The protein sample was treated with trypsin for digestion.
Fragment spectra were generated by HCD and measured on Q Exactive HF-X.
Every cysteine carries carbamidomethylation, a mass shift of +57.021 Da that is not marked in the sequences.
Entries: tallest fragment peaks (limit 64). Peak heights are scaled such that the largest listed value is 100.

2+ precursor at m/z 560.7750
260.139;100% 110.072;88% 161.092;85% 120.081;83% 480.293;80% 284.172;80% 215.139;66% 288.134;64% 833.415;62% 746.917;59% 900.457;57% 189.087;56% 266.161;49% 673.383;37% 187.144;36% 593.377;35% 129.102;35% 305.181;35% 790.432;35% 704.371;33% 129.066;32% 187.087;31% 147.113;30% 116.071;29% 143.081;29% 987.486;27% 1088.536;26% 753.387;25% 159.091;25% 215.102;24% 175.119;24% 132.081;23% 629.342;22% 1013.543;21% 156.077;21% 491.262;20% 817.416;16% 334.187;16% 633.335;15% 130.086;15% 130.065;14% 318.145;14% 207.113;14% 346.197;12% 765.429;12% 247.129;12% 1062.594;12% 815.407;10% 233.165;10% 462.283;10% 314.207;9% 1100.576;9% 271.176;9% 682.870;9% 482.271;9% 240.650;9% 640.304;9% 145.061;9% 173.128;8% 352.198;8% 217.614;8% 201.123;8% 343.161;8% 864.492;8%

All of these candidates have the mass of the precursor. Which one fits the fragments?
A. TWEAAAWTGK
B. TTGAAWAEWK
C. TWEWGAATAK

A.

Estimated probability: 99%
Fragment ions:
| m/z | ion |
|---|---|
| 129.102 | y1-H2O |
| 130.086 | y1-NH3 |
| 147.113 | y1 |
| 159.091 | Imm-W |
| 260.139 | a2 |
| 288.134 | b2 |
| 305.181 | y3 |
| 343.161 | internal EAAA |
| 491.262 | y4 |
| 633.335 | y6 |
| 704.371 | y7 |
| 815.407 | y8-H2O |
| 833.415 | y8 |